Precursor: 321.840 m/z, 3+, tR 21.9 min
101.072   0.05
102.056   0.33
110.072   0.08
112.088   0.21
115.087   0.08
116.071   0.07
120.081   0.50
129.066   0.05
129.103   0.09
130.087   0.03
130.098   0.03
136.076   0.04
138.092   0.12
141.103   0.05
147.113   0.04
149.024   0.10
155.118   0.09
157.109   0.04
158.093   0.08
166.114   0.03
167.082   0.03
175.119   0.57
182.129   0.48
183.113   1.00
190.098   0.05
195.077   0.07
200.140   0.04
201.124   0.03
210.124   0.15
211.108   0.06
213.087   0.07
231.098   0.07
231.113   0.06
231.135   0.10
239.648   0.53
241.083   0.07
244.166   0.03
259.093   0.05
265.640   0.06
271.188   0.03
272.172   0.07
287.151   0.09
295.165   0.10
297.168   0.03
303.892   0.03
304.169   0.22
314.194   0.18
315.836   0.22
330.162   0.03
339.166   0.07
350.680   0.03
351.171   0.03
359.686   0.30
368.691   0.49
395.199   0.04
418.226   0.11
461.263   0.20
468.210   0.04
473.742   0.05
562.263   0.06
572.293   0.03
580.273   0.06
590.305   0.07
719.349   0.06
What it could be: {"QVEEFRR": "99%"}
Mods: none | Monoisotopic mass: 962.4934 Da | Explained intensity: 61% | Backbone bonds with an ion: 6 of 6 | From protein: Apolipoprotein A-IV (APOA4, F6RZ27) | Species: Equus caballus
Peak labels: a1 101.07, imm. E 102.06, imm. R-NH3 112.09, imm. F 120.08, y1-H2O 157.11, y1-NH3 158.09, y2++ 166.11, y1 175.12, a2 200.14, b2-H2O 210.12, b2-NH3 211.11, EE-CO internal 231.10, y3-NH3++ 231.14, y3++ 239.65, EE-H2O internal 241.08, EE internal 259.09, y4-H2O++ 295.17, y4++ 304.17, y2-NH3 314.19, prec-H2O+++ 315.84, b3-H2O 339.17, y5-H2O++ 359.69, y5++ 368.69, b6++ 395.20, y6++ 418.23, y3-NH3 461.26, b4-H2O 468.21, EEFR internal 562.26, y4-NH3 590.31, y5-NH3 719.35

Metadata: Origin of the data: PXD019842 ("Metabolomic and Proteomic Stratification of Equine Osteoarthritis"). organism=Equus caballus. Sample details: material: synovial fluid; extract: ProteoMiner depleted. Digested with trypsin. Note that the instrument was Q Exactive.